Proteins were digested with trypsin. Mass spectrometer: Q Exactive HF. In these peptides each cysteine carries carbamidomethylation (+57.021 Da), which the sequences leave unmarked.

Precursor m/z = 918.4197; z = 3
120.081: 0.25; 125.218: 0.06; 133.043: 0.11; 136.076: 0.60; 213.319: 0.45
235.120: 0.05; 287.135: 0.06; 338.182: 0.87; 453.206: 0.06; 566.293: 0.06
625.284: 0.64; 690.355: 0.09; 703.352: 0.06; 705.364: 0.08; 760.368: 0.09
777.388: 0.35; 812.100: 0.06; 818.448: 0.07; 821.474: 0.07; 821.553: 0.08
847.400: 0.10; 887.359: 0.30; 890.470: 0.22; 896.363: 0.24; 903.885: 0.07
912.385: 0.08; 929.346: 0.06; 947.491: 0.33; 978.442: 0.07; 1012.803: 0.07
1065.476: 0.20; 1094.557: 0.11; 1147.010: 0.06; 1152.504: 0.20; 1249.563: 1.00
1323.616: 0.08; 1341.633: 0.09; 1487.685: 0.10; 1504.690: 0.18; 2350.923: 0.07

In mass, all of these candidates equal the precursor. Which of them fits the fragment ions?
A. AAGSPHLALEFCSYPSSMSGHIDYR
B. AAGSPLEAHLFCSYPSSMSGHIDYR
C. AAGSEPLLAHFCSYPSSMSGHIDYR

Answer: A
Totals of matched b and y ions: 19 for A, 17 for B and 17 for C.

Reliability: secure
Explained peaks: 120.08 is imm. F, 133.04 is imm. C(cam), 136.08 is imm. Y, 235.12 is internal PH, 287.14 is b4+, 338.18 is y2+, 453.21 is y3+, 566.29 is y4+, 625.28 is y11++, 703.35 is y5+, 705.36 is b8+, 760.37 is y6+, 818.45 is b9+, 847.40 is y7+, 903.89 is y15++, 947.49 is b10+, 978.44 is y8+, 1065.48 is y9+, 1094.56 is b11+, 1152.50 is y10+, 1249.56 is y11+, 1323.62 is b13-H2O+, 1341.63 is b13+, 1504.69 is b14+